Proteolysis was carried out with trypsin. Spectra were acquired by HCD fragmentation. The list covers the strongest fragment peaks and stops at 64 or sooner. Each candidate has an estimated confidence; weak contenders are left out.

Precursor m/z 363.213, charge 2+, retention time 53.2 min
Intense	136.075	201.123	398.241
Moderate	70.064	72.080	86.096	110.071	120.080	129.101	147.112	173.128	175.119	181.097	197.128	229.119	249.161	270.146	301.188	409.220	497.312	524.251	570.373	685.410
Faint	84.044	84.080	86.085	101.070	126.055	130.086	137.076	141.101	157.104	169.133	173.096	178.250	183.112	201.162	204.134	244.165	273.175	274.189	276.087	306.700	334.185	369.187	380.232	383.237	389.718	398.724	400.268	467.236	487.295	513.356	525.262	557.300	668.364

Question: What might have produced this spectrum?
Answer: DIVPPGK (firm)

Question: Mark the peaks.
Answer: 201.12 -> a2, 398.24 -> y4, 86.10 -> imm. L/I, 301.19 -> y3, 229.12 -> b2, 129.10 -> y1-H2O, 147.11 -> y1, 197.13 -> internal VP, 249.16 -> y5^2+, 497.31 -> y5, 70.06 -> imm. P, 72.08 -> imm. V, 204.13 -> y2, 169.13 -> internal VP-CO, 84.08 -> imm. K-NH3, 130.09 -> y1-NH3, 380.23 -> y4-H2O

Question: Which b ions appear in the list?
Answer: b2.